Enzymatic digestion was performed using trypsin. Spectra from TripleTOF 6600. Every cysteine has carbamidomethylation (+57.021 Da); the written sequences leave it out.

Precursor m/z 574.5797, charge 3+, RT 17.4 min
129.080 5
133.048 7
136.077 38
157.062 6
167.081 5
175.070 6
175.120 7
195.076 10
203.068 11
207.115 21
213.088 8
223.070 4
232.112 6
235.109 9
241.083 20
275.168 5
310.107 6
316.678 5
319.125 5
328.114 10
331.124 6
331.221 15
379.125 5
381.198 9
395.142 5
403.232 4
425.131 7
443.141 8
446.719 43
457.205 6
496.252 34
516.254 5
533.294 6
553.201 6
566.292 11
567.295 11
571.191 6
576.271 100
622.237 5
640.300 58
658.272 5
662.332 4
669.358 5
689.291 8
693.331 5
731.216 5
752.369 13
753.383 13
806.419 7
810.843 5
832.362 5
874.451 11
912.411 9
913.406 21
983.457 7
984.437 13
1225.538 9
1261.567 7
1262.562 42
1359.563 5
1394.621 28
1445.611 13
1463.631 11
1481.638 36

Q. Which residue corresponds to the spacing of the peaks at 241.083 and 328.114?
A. A gap of 87.031 fits serine (S), residue mass 87.032.

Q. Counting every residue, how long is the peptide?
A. Peptide length = 14 residues.

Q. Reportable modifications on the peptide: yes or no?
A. Yes. Reportable: cyclisation to pyroglutamate on the N-terminus.

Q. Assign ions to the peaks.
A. 175.12 -> y1, 331.22 -> y2, 316.68 -> y5++, 381.20 -> y6++, 446.72 -> y7++, 496.25 -> y8++, 576.27 -> y9++, 640.30 -> y10++, 1394.62 -> y11, 1481.64 -> y12, 241.08 -> b2, 328.11 -> b3, 443.14 -> b4, 571.19 -> b5, 731.22 -> b6, 516.25 -> y4-NH3, 1261.57 -> y10-H2O, 1262.56 -> y10-NH3, 689.29 -> y11-NH3++, 1463.63 -> y12-H2O, 223.07 -> b2-H2O, 310.11 -> b3-H2O, 425.13 -> b4-H2O, 213.09 -> a2, 175.07 -> SD-CO internal, 203.07 -> SD internal, 331.12 -> SDQ internal

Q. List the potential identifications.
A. [-17.0265]-QESDQCVMEVSDRR
Estimated confidence: 0.99
Lower-ranked matches: none close

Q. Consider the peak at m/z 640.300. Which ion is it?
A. The signal at m/z 640.300 corresponds to y10++, namely the last 10 residues (QCVMEVSDRR), charge 2+.

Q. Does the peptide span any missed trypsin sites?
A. The number of missed sites is 1: after R13.

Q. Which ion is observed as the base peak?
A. At m/z 576.271: y9++, corresponding to the last 9 residues (CVMEVSDRR), charge 2+.

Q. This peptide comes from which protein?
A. Trefoil factor 2 (TFF2, Q03403, Homo sapiens), residues 76 to 89.